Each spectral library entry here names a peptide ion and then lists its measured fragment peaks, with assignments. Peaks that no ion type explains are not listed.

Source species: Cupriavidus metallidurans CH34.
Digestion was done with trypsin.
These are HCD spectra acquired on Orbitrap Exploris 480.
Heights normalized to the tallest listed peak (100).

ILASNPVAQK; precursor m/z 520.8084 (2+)
129.102 | 100.0 "y1-H2O"
130.086 | 36.1 "y1-NH3"
147.113 | 47.7 "y1"
199.180 | 52.2 "a2"
227.175 | 22.4 "b2"
258.147 | 4.7 "y2-NH3"
268.168 | 4.7 "int. PVA"
275.171 | 5.7 "y2"
311.173 | 5.8 "int. NPV"
346.209 | 11.4 "y3"
396.225 | 5.5 "int. PVAQ"
542.333 | 20.1 "y5"
656.380 | 7.6 "y6"
743.407 | 11.3 "y7"
814.440 | 42.5 "y8"
927.521 | 11.6 "y9"
Confidence in the match: 99%

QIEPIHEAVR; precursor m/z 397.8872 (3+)
158.093 | 11.0 "y1-NH3"
175.119 | 65.4 "y1"
214.155 | 10.8 "a2"
224.139 | 18.1 "b2-H2O"
274.191 | 6.8 "y2"
274.492 | 10.3 "y7+++"
306.166 | 100.0 "y5++"
345.226 | 35.8 "y3"
353.183 | 24.0 "b3-H2O"
362.709 | 21.0 "y6++"
391.883 | 21.6 "parent-H2O+++"
411.235 | 23.0 "y7++"
450.229 | 10.7 "b4-H2O"
456.262 | 7.0 "y4-H2O"
466.750 | 40.1 "y8-H2O++"
474.268 | 62.4 "y4"
563.323 | 10.6 "b5-H2O"
611.328 | 65.4 "y5"
647.352 | 6.9 "int. PIHEAV"
724.413 | 13.8 "y6"
Confidence in the match: 99%

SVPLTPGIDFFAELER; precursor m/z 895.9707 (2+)
159.113 | 9.3 "a2"
169.097 | 8.0 "b2-H2O"
175.119 | 16.6 "y1"
187.107 | 4.8 "b2"
268.165 | 13.7 "int. PGI"
284.160 | 6.0 "b3"
294.181 | 10.5 "int. PLT-H2O"
312.192 | 41.3 "int. PLT"
383.195 | 7.9 "int. PGID"
647.328 | 19.0 "y11++"
688.850 | 7.0 "y12-H2O++"
697.852 | 7.7 "y12++"
764.399 | 8.1 "y6"
911.463 | 21.7 "y7"
1026.492 | 18.0 "y8"
1139.571 | 9.0 "y9"
1196.590 | 11.9 "y10"
1293.644 | 100.0 "y11"
1394.695 | 20.7 "y12"
Confidence in the match: 99%